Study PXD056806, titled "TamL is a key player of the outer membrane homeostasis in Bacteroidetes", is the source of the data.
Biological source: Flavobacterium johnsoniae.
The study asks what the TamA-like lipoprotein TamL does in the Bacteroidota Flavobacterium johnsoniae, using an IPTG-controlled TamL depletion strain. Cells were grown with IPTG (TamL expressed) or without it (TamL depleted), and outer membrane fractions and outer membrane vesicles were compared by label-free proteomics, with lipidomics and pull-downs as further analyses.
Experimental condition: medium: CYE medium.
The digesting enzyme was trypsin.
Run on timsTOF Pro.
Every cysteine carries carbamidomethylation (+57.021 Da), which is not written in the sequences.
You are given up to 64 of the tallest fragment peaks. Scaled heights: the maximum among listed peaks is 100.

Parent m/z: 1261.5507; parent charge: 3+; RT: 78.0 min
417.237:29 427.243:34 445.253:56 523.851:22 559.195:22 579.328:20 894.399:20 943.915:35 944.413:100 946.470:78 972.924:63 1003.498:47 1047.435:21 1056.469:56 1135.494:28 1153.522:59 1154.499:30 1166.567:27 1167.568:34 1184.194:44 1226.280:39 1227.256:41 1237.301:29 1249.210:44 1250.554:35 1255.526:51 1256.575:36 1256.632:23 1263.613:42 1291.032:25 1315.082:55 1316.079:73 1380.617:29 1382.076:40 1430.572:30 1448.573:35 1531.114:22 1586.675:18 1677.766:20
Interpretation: VM(+15.99)TINSSYDQPFNYYGGSGTDDTSYGGYFGYALR
Confidence in the match: weak
Runners-up: none close
Annotated peaks:
m/z 946.470: y8
m/z 1255.526: precursor-H2O³⁺
m/z 1003.498: y9
m/z 943.915: y18²⁺
m/z 1167.568: y10 isotope
m/z 1135.494: y21²⁺
m/z 1166.567: y10
m/z 579.328: y5
m/z 894.399: b8-H2O